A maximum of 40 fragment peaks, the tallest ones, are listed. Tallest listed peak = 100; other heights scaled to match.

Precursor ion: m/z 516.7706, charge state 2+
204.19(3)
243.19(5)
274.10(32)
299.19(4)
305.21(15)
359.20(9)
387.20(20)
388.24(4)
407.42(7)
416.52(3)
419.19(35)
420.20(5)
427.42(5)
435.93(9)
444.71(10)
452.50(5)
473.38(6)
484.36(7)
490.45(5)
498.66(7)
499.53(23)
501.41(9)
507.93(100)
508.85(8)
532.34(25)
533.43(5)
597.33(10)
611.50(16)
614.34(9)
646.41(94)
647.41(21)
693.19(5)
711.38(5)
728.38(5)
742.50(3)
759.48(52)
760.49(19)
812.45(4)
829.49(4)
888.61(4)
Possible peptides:
- SGEINLNTGK, 99%
PTMs: none | Precursor error: +1.8 ppm | Matched intensity: 82% | Bonds covered: 7 of 9 | Order not shown by the fragments: S1-G2, G9-K10
Peak labels:
ion	m/z
y2 +GK	204.19
y3 +T	305.21
y4 +N	419.19
y5 +L	532.34
y6 +N	646.41
y7 +I	759.48
y8 +E	888.61
y8++	444.71
b3 +SGE	274.10
b4 +I	387.20
b6 +NL	614.34
b7 +N	728.38
b8 +T	829.49
y7-NH3	742.50
y8-H2O++	435.93
b5-NH3	484.36
b6-NH3	597.33
b7-NH3	711.38
b8-NH3	812.45
a4	359.20
precursor-H2O++	507.93
b4 13C	388.24
y4 13C	420.20
y5 13C	533.43
y6 13C	647.41
y7 13C	760.49

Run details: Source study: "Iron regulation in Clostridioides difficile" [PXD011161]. The sample is from Clostridioides difficile 050-P50-2011. Sample details: material: cells (cytoplasmic proteome); genotype: wild type; treatment: low iron; dose: 0.2 µM iron; time: exponential growth phase; medium: Clostridium difficile minimal medium (CDMM). The digestion used trypsin. The measurements used LTQ Orbitrap Elite as the mass spectrometer and CID for fragmentation. Fragments were measured at unit resolution, so match them within 0.5 m/z.